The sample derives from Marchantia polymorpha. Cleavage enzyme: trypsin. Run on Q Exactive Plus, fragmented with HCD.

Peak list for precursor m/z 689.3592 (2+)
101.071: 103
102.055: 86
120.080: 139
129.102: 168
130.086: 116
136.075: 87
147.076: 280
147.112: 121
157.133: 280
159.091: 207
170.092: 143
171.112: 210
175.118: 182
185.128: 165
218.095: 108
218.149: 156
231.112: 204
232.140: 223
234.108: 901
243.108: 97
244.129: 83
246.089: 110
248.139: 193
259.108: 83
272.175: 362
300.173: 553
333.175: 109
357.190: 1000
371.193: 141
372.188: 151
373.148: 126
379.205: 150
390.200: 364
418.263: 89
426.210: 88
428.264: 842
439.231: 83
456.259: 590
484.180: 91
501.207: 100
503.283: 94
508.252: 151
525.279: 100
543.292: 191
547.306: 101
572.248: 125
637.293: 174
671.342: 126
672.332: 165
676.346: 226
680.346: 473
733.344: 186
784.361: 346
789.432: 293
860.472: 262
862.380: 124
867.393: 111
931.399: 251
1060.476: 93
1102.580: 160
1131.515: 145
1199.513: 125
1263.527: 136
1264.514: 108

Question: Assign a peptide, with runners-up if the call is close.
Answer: QFNQALEESIAK (prob. 0.90)

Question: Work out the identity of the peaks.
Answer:
* 147.11 = y(1)
* 218.15 = y(2)
* 418.26 = y(4)
* 547.31 = y(5)
* 676.35 = y(6)
* 789.43 = y(7)
* 860.47 = y(8)
* 1102.58 = y(10)
* 129.10 = y(1)-H2O
* 130.09 = y(1)-NH3
* 259.11 = b(2)-NH3
* 373.15 = b(3)-NH3
* 501.21 = b(4)-NH3
* 572.25 = b(5)-NH3
* 101.07 = a(1)
* 248.14 = a(2)
* 680.35 = precursor-H2O++
* 102.06 = E immonium
* 120.08 = F immonium

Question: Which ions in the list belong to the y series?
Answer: y1, y2, y4, y5, y6, y7, y8 and y10.

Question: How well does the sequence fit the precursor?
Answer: That is an error of +7.4 ppm, since the calculated m/z is 689.3541.

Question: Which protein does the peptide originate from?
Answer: galactinol--sucrose galactosyltransferase (Mp_3g19770, A0AAF6B2P3), residues 573 to 584 (not unique: other genes encoding it, 1).

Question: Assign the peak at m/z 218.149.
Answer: The peak at m/z 218.149 comes from y(2), that is, the last 2 residues (AK), charge 1+.